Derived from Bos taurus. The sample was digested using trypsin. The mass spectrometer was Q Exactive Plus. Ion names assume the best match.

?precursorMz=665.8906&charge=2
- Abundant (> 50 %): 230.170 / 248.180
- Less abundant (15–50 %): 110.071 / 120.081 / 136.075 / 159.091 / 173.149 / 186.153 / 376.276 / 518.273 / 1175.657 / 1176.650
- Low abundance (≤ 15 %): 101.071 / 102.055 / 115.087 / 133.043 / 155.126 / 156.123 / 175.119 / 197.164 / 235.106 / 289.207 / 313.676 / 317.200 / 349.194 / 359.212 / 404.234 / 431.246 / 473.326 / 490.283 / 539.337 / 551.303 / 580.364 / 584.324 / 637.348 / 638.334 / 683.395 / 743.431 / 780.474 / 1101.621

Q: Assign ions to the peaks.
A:
| m/z | ion |
|---|---|
| 376.276 | y1 |
| 580.364 | y3 |
| 780.474 | y5 |
| 317.200 | b1 |
| 404.234 | b2 |
| 551.303 | b3 |
| 638.334 | b4 |
| 289.207 | a1 |
| 120.081 | F immonium |
| 230.170 | tag ion |

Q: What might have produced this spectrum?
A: {"(tmt)-SSFSLGFK(tmt)": 0.99}

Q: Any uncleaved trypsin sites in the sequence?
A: None.

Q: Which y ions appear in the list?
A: y1, y3 and y5.

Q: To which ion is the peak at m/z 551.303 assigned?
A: The signal at m/z 551.303 is annotated b3: the first 3 residues (SSF), charge 1+.

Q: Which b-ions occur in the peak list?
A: b1, b2, b3 and b4.